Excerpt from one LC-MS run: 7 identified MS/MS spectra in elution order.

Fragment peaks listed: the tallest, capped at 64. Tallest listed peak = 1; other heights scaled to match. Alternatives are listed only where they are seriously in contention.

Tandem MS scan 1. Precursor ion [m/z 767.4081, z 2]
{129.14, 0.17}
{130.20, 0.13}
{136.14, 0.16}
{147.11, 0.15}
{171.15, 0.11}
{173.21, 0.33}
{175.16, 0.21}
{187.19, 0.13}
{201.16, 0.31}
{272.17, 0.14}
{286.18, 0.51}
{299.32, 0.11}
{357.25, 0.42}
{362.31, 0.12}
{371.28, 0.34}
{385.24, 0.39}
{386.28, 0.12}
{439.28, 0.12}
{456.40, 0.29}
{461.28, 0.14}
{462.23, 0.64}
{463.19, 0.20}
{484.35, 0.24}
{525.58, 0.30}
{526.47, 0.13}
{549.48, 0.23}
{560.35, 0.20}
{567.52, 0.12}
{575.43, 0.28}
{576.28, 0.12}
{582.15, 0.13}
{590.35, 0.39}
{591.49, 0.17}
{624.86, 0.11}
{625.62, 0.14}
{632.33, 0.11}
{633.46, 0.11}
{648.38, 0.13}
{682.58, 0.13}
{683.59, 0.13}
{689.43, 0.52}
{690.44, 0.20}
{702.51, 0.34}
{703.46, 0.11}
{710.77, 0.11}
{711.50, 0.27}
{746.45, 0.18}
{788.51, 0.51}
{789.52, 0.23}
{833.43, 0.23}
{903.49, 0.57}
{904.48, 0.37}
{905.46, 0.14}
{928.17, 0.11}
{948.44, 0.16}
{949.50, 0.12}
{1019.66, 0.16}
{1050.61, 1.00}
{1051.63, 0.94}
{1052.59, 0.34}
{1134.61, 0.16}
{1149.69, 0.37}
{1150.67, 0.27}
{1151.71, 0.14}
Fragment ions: 175.16 (y(1) +R), 462.23 (y(4) +PCS), 590.35 (y(5) +K), 689.43 (y(6) +V), 788.51 (y(7) +V), 903.49 (y(8) +D), 1050.61 (y(9) +F), 1149.69 (y(10) +V), 575.43 (y(10)^2), 624.86 (y(11)^2 +V), 682.58 (y(12)^2 +D), 171.15 (b(2) +IG), 286.18 (b(3) +D), 385.24 (b(4) +V), 484.35 (b(5) +V), 746.45 (b(7) +FD), 357.25 (a(4)), 456.40 (a(5)), 386.28 (b(4) iso1), 463.19 (y(4) iso1), 591.49 (y(5) iso1), 690.44 (y(6) iso1), 789.52 (y(7) iso1), 904.48 (y(8) iso1), 1150.67 (y(10) iso1)
Top hit: IGDVVFDVVKPCSR, very likely
Neutral mass: 1532.802 Da

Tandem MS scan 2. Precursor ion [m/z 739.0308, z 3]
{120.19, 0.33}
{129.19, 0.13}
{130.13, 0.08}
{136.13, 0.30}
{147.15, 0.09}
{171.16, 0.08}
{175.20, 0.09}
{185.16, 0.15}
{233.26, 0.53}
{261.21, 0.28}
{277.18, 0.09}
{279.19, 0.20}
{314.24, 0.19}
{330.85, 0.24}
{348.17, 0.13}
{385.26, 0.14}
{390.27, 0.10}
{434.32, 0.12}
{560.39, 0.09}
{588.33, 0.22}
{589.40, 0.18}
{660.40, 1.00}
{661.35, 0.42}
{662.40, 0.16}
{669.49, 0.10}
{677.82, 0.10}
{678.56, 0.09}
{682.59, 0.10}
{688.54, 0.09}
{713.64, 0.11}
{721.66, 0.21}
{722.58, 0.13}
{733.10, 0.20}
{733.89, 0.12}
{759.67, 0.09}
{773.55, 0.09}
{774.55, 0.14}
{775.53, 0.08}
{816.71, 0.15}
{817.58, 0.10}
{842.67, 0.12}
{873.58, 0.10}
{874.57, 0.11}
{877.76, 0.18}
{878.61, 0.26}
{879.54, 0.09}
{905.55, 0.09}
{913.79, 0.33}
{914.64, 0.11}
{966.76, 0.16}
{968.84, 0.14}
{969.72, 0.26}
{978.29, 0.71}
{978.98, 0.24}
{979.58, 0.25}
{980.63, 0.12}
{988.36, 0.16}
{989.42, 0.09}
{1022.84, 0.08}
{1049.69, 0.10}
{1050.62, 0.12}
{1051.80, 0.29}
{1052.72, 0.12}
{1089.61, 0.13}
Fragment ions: 175.20 (y(1) +R), 434.32 (y(4) +VCG), 660.40 (y(6) +PE), 330.85 (y(6)^2), 773.55 (y(7) +L), 874.57 (y(8) +T), 988.36 (y(9) +N), 1089.61 (y(10) +T), 677.82 (y(12)^2 +HQ), 842.67 (y(15)^2 +ELS), 913.79 (y(17)^2 +AA), 978.29 (y(18)^2 +E), 1051.80 (y(19)^2 +F), 261.21 (b(2) +IF), 390.27 (b(3) +E), 774.55 (b(7)), 233.26 (a(2)), 733.10 (parent-18^3), 120.19 (imm(F)), 775.53 (b(7) iso1), 989.42 (y(9) iso1)
Top hit: IFEAAELSHQTNTLPEVCGR, very likely
Neutral mass: 2214.071 Da

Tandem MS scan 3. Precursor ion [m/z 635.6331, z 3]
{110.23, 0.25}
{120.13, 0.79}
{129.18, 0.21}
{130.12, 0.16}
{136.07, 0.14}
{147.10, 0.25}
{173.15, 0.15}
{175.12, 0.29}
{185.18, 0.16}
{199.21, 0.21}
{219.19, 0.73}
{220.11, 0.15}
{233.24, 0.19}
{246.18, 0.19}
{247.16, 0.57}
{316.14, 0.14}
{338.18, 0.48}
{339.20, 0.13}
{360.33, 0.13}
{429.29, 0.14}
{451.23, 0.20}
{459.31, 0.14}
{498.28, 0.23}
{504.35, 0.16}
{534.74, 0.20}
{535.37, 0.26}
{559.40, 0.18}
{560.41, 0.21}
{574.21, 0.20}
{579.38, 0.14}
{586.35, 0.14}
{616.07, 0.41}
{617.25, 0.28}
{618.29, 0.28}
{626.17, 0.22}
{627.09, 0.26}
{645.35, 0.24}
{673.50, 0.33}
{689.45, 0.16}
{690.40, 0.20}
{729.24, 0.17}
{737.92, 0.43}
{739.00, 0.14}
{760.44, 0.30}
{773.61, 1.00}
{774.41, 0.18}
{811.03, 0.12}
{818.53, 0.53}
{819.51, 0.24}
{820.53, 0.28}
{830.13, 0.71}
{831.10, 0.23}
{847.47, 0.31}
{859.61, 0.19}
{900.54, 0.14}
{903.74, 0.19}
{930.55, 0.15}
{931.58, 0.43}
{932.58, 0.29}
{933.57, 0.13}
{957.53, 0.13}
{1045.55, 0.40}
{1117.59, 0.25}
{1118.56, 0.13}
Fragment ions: 147.10 (y(1) +K), 246.18 (y(2) +V), 459.31 (y(4) +VN), 574.21 (y(5) +D), 689.45 (y(6) +D), 820.53 (y(7) +M), 957.53 (y(8) +H), 1117.59 (y(10) +GC), 559.40 (y(10)^2), 616.07 (y(11)^2 +L), 673.50 (y(12)^2 +D), 737.92 (y(13)^2 +E), 830.13 (y(15)^2 +IA), 903.74 (y(16)^2 +F), 247.16 (b(2) +VF), 560.41 (b(5) +IAE), 338.18 (b(6)^2 +D), 129.18 (y(1)-18), 219.19 (a(2)), 360.33 (y(3) or b(3)), 773.61 (y(14)^2 or b(14)^2), 110.23 (imm(H)), 120.13 (imm(F)), 1118.56 (y(10) iso1)
Top hit: VFIAEDLGCHMDDVNVK, very likely
Neutral mass: 1903.877 Da

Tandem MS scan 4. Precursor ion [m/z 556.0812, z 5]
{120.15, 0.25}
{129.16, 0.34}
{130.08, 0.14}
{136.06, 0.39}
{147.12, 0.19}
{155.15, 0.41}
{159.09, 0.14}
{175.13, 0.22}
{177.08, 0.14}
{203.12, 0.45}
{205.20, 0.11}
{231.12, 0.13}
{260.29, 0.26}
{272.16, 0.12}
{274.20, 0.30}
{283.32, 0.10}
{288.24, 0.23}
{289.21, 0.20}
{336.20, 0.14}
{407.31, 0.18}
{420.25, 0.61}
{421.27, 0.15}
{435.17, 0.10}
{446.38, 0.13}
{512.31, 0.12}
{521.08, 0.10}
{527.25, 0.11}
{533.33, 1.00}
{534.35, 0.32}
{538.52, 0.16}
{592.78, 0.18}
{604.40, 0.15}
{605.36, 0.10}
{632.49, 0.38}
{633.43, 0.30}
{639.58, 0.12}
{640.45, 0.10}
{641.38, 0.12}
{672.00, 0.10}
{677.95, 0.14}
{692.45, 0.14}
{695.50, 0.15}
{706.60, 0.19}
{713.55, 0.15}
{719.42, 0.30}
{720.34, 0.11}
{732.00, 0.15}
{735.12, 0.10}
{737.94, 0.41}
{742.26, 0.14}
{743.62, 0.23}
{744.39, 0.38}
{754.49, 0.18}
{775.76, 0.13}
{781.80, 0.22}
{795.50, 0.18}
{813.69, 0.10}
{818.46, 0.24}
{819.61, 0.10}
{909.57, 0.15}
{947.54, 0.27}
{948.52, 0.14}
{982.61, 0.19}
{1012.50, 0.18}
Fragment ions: 175.13 (y(1) +R), 289.21 (y(2) +N), 420.25 (y(3) +M), 533.33 (y(4) +I), 604.40 (y(5) +A), 719.42 (y(6) +D), 818.46 (y(7) +V), 947.54 (y(8) +E), 538.52 (y(9)^2 +K), 639.58 (y(11)^2 +SD), 744.39 (y(13)^2 +PI), 231.12 (b(2) +VM), 288.24 (b(3) +G), 435.17 (b(4) +F), 272.16 (y(2)-17), 203.12 (a(2)), 120.15 (imm(F)), 421.27 (y(3) iso1), 534.35 (y(4) iso1), 720.34 (y(6) iso1), 819.61 (y(7) iso1), 948.52 (y(8) iso1)
Top hit: VMGFIGGTSDRPAPISDKEVDAIMNR, near certain
Elemental formula: C118H194N34O39S2; Neutral mass: 2775.370 Da

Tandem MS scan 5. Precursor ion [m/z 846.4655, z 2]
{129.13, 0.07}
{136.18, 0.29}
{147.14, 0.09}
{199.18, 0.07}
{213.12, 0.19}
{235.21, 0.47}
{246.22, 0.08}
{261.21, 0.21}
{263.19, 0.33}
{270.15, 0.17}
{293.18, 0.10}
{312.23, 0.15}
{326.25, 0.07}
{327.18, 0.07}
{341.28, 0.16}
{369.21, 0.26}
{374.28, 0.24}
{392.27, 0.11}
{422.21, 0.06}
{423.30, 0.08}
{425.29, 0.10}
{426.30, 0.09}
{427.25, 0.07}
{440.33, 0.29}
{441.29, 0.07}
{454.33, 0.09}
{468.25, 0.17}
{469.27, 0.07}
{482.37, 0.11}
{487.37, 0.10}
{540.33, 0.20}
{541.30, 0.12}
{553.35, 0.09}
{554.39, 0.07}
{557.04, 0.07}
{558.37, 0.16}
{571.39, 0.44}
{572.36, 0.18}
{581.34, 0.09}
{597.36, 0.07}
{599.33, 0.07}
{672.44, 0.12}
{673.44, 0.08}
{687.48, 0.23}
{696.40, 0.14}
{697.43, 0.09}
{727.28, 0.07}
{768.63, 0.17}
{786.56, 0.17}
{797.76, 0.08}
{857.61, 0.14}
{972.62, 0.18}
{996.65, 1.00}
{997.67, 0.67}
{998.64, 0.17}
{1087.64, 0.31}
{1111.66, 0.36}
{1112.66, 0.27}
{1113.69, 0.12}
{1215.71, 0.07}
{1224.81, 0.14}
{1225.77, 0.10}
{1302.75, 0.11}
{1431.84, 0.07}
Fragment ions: 147.14 (y(1) +K), 246.22 (y(2) +V), 571.39 (y(5) +PEV), 672.44 (y(6) +T), 996.65 (y(9) +PNL), 1111.66 (y(10) +D), 1224.81 (y(11) +L), 768.63 (y(14)^2 +PDV), 369.21 (b(4)), 468.25 (b(5) +V), 581.34 (b(6) +L), 696.40 (b(7) +D), 341.28 (a(4)), 440.33 (a(5)), 553.35 (a(6) or y(5)-18), 469.27 (b(5) iso1), 572.36 (y(5) iso1), 997.67 (y(9) iso1), 1112.66 (y(10) iso1), 1225.77 (y(11) iso1)
Top hit: VGPDVLDPNLTPEVVK, near certain
Elemental formula: C76H126N18O25; Neutral mass: 1690.916 Da

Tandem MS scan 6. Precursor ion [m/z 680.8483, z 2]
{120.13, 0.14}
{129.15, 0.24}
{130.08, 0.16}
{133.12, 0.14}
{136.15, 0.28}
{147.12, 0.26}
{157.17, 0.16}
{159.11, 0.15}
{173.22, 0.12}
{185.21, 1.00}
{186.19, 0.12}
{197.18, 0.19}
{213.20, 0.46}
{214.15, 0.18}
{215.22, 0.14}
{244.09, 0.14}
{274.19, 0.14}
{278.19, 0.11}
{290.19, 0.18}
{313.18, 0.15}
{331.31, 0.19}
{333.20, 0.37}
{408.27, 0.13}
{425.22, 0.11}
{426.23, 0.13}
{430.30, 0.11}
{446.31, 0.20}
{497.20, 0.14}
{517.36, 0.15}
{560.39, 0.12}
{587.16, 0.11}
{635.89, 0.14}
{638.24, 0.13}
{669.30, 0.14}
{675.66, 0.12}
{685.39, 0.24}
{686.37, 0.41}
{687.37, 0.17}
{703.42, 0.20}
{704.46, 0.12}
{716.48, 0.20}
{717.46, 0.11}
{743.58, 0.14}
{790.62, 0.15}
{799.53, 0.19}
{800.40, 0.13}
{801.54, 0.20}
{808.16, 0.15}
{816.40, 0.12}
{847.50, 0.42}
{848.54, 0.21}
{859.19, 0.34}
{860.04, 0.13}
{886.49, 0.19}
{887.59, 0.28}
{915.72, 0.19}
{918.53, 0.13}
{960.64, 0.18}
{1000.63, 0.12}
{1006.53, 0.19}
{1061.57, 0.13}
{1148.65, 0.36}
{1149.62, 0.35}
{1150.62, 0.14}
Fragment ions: 147.12 (y(1) +K), 333.20 (y(2) +W), 446.31 (y(3) +I), 517.36 (y(4) +A), 703.42 (y(5) +W), 1061.57 (y(8) +DNE), 1148.65 (y(9) +S), 213.20 (b(2) +VL), 129.15 (y(1)-18), 686.37 (y(5)-17), 185.21 (a(2)), 816.40 (a(7)), 159.11 (imm(W)), 687.37 (y(5)-17 iso1), 704.46 (y(5) iso1)
Top hit: VLSDNEWAIWK, near certain
Elemental formula: C64H93N15O18; Neutral mass: 1359.682 Da

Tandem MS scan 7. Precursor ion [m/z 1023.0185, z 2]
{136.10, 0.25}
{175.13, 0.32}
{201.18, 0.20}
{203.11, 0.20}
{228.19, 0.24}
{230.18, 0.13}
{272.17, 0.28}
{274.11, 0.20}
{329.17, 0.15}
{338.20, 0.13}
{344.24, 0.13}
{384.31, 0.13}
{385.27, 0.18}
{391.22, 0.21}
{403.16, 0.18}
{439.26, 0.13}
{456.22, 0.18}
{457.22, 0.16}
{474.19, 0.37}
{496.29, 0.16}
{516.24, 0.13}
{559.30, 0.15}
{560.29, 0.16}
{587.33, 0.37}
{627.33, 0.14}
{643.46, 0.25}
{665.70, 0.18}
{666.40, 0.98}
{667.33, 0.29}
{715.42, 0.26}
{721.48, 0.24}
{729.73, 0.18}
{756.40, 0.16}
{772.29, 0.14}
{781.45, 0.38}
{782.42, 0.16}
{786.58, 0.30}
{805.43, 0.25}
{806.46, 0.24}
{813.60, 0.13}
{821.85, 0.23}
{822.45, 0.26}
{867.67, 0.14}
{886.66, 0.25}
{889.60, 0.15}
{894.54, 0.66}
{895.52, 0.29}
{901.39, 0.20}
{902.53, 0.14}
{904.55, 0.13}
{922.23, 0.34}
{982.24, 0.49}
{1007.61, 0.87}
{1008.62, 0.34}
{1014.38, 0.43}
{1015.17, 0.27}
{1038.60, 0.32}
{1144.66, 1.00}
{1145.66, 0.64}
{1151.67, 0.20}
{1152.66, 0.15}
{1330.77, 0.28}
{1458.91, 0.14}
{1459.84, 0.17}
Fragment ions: 338.20 (y(2) +YR), 666.40 (y(6)), 781.45 (y(7) +D), 894.54 (y(8) +L), 1007.61 (y(9) +L), 1144.66 (y(10) +H), 1330.77 (y(11) +W), 1458.91 (y(12) +Q), 786.58 (y(13)^2 +L), 886.66 (y(15)^2 +EA), 922.23 (y(16)^2 +A), 203.11 (b(2) +AM), 274.11 (b(3) +A), 403.16 (b(4) +E), 474.19 (b(5) +A), 587.33 (b(6) +L), 715.42 (b(7) +Q), 901.39 (b(8) +W), 1038.60 (b(9) +H), 1151.67 (b(10) +L), 385.27 (b(4)-18), 456.22 (b(5)-18), 559.30 (a(6)), 175.13 (y(1) or a(2)), 1014.38 (parent-18^2), 136.10 (imm(Y)), 667.33 (y(6) iso1), 782.42 (y(7) iso1), 895.52 (y(8) iso1), 902.53 (b(8) iso1), 1008.62 (y(9) iso1), 1145.66 (y(10) iso1), 1152.66 (b(10) iso1)
Top hit: AMAEALQWHLLDSGAIYR, near certain
Elemental formula: C92H141N25O26S; Neutral mass: 2044.022 Da

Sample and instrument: The peptides result from digestion with trypsin. Tandem mass spectra were obtained on Orbitrap Fusion by means of HCD fragmentation. Fragment masses are of low resolution, good to about 0.5 m/z.